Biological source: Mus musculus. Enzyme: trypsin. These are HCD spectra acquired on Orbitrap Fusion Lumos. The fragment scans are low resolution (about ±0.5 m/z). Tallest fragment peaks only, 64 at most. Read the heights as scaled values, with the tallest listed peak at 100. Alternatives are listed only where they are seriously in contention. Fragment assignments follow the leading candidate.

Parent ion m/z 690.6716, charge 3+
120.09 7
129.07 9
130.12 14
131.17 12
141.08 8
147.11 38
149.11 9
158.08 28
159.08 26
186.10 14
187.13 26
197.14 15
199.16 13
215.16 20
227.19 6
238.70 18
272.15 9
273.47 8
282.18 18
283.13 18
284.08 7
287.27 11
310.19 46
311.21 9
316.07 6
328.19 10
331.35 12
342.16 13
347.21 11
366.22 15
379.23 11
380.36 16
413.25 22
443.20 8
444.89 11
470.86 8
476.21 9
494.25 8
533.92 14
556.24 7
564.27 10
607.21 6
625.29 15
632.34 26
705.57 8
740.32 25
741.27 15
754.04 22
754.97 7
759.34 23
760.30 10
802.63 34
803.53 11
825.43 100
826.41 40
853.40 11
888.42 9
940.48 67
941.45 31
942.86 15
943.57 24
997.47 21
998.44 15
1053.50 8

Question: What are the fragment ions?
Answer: y1 +K 147.11; y3 +SI 347.21; y4 +F 494.25; y5 +M 625.29; y6 +D 740.32; y7 +L 853.40; y8 +S 940.48; y8++ 470.86; y9 +G 997.47; y12++ +PWE 705.57; y13++ +P 754.04; y14++ +P 802.63; y17++ +PPS 942.86; b2 +NA 186.10; b6 564.27; y1-H2O 129.07; y1-NH3 130.12; y5-H2O 607.21; a2 158.08; imm F 120.09; imm W 159.08; y6 isotope 741.27; y8 isotope 941.45; y9 isotope 998.44

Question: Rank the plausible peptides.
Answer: NAPPSPPPWEGSLDMFSIK
Estimated confidence: 0.99
Next best: nothing close

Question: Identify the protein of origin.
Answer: SPOC domain-containing protein 1 (Spocd1, B1ASB6), residues 680 to 698.

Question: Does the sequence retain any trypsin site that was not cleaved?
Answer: None were missed.

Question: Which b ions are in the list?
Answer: b2 and b6.